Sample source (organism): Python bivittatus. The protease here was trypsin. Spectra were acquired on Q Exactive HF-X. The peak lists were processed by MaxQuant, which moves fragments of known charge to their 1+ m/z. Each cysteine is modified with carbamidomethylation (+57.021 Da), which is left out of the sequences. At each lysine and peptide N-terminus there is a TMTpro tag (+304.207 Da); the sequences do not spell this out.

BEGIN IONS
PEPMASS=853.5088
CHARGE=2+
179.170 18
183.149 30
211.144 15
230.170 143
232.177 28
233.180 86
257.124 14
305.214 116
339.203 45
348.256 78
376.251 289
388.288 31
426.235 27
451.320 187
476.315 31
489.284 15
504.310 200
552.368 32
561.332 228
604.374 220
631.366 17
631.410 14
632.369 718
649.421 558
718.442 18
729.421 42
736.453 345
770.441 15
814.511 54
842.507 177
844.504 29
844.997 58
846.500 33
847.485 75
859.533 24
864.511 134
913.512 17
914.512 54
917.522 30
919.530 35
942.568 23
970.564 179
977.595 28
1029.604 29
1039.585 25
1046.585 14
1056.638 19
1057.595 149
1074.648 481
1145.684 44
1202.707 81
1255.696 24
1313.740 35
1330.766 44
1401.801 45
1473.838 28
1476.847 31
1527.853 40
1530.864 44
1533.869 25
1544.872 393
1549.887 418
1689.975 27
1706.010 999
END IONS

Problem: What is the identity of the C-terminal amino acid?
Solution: Lysine, written K.

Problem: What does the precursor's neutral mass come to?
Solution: 1705.003 Da [(m/z − 1.00728) × 2].

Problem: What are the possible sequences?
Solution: AQGAPIQSPTK, probability 99%

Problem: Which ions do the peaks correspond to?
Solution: 183.15 [int PI-CO] | 211.14 [int PI] | 257.12 [int QGA] | 305.21 [intact tag] | 339.20 [int PIQ] | 348.26 [a1] | 376.25 [b1] | 426.24 [int PIQS] | 451.32 [y1] | 476.32 [a2] | 504.31 [b2] | 552.37 [y2] | 561.33 [b3] | 604.37 [a4] | 631.41 [y3-H2O] | 632.37 [b4] | 649.42 [y3] | 718.44 [y4-H2O] | 729.42 [b5] | 736.45 [y4] | 814.51 [a6] | 842.51 [b6] | 844.50 [precursor-H2O++] | 845.00 [precursor-NH3++] | 846.50 [y5-H2O] | 847.49 [y5-NH3] | 864.51 [y5] | 942.57 [a7] | 970.56 [b7] | 977.60 [y6] | 1029.60 [a8] | 1039.59 [b8-H2O] | 1056.64 [y7-H2O] | 1057.60 [b8] | 1074.65 [y7] | 1145.68 [y8] | 1202.71 [y9] | 1255.70 [b10] | 1313.74 [y10-NH3] | 1330.77 [y10] | 1706.01 [precursor]

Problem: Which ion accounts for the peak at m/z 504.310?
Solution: Ion b2 is the peak at m/z 504.310: the first 2 residues (AQ), charge 1+.

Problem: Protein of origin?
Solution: Adenylyl cyclase-associated protein (CAP2, A0A9F5MYB6), residues 324 to 334.